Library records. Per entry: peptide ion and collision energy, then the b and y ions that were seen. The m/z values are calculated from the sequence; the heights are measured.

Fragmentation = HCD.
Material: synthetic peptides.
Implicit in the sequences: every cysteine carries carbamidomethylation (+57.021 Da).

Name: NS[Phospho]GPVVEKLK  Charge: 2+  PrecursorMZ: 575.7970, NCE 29
[147.113,3601] [y1]
[260.197,2700] [y2]
[282.049,1700] [b2]
[388.292,2700] [y3]
[406.766,3401] [y7++]
[435.276,2900] [y8++]
[517.334,4799] [y4]
[616.403,6498] [y5]
[715.471,1899] [y6]
[812.524,9999] [y7]
[869.545,4299] [y8]
[1004.481,200] [b9]

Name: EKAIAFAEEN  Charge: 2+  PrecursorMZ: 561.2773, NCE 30
[133.061,9999] [y1]
[258.145,1500] [b2]
[262.103,3000] [y2]
[329.182,1899] [b3]
[366.208,200] [b7++]
[391.146,700] [y3]
[430.729,200] [b8++]
[442.266,1800] [b4]
[462.183,1600] [y4]
[513.303,1000] [b5]
[609.251,1000] [y5]
[660.372,1500] [b6]
[680.289,900] [y6]
[731.409,1500] [b7]
[860.451,2600] [b8]
[989.494,1899] [b9]

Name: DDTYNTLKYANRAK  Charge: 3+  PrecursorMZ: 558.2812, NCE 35
[147.113,500] [y1]
[218.150,200] [y2]
[231.061,3601] [b2]
[332.109,900] [b3]
[361.701,500] [y6++]
[374.251,300] [y3]
[425.748,900] [y7++]
[482.290,700] [y8++]
[488.294,1300] [y4]
[532.814,1400] [y9++]
[559.331,2700] [y5]
[589.836,4099] [y10++]
[671.367,4499] [y11++]
[721.891,4499] [y12++]
[722.394,9999] [y6]
[779.405,600] [y13++]
[850.489,2900] [y7]
[963.573,1000] [y8]
[1064.621,500] [y9]
[1178.664,300] [y10]